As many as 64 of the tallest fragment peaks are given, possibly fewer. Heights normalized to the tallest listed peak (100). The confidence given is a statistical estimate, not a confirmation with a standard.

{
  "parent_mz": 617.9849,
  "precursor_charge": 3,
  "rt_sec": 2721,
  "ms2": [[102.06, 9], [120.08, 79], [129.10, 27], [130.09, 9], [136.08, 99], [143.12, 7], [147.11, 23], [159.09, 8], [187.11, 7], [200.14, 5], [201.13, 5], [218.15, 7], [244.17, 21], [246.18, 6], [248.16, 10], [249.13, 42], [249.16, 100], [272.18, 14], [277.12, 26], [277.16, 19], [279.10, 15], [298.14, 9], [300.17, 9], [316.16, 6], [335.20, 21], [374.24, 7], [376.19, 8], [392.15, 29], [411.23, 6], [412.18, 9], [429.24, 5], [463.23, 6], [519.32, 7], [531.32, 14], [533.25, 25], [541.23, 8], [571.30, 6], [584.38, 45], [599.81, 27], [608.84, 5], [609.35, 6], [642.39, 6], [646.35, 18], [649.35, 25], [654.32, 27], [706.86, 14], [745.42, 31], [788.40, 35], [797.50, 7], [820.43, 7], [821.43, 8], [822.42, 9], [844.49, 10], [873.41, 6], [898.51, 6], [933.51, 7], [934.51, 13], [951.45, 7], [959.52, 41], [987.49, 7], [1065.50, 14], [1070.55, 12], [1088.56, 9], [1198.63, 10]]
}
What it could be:
1. YIYDVGAGDHEIAISTK, almost certain
PTMs: none
Precursor mass error: +15.0 ppm
Intensity explained: 45%
Cleavages seen: 11 of 16
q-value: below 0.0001
Precursor neutral mass: 1850.933 Da
Order not shown by the fragments: Y1-I2, G8-D9, H10-I12, A13-I14
Peak identities:
- y(1), 147.11
- y(2), 248.16
- y(3), 335.20
- y(5), 519.32
- y(8), 898.51
- y(10), 1070.55
- y(11) 2+, 571.30
- y(12), 1198.63
- y(12) 2+, 599.81
- y(13) 2+, 649.35
- y(14) 2+, 706.86
- y(15) 2+, 788.40
- b(2), 277.16
- b(5), 654.32
- y(1)-H2O, 129.10
- y(1)-NH3, 130.09
- a(2), 249.16
- int(IS), 201.13
- int(YD), 279.10
- imm. E, 102.06
- imm. Y, 136.08
Looks chimeric with: FEDVVDGVEVK [z=2] - y(2) 246.18, b(2) 277.12, b(3) 392.15, y(5) 531.32, y(6) 646.35, y(7) 745.42, y(8) 844.49, y(9) 959.52, y(10) 1088.56

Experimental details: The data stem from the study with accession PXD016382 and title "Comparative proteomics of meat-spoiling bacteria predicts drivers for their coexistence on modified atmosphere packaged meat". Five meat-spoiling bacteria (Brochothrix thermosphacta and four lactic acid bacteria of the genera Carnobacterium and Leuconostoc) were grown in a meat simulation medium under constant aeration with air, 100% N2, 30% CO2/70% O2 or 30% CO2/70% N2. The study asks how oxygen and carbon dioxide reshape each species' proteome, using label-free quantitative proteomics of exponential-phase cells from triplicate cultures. The sample: material: bacterial cells; medium: meat simulation medium; time: exponential growth phase. Proteolytic enzyme: trypsin. Acquisition: HCD on Q Exactive HF-X.